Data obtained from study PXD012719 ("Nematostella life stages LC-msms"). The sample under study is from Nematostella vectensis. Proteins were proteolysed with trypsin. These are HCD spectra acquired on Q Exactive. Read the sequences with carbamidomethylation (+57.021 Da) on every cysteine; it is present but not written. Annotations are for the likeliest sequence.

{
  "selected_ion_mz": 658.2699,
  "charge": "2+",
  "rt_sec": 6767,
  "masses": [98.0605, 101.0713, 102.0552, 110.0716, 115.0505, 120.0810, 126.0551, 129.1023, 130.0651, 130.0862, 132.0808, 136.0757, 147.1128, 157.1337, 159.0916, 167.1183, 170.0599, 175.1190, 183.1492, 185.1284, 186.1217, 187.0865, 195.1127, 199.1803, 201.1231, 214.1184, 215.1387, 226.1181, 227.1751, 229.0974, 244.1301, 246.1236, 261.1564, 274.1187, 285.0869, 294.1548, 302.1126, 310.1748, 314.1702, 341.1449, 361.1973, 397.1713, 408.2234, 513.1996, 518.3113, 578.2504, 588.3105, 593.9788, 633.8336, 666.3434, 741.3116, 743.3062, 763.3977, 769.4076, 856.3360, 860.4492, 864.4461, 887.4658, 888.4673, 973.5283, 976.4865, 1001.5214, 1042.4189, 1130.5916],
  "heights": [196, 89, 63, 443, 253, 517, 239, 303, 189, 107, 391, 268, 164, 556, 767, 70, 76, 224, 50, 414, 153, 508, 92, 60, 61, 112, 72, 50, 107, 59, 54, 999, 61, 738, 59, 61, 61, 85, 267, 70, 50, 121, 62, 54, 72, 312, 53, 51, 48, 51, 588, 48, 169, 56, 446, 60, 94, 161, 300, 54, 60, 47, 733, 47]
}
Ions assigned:
y(1)+ +R 175.1190
y(2)+ +W 361.1973
y(4)+ +GC 578.2504
y(5)+ +Y 741.3116
y(6)+ +D 856.3360
y(7)+ +W 1042.4189
b(2)+ +SW 274.1187
y(7)-NH3++ 513.1996
a(2)+ 246.1236
WD internal 302.1126
immonium Y 136.0757
immonium W 159.0916
ID: SWWDYGCWR - almost certain
Mods: only the fixed ones | Elemental formula: C62H74N16O15S | Monoisotopic mass: 1314.5240 Da | Cleavages seen: 6 of 8 | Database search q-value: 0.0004 | Protein match: SEA domain-containing protein (NEMVEDRAFT_v1g246998, A7SRT5) | Location: 275-283 | Precursor neutral mass: 1314.525 Da | Order not shown by the fragments: S1-W2, G6-C7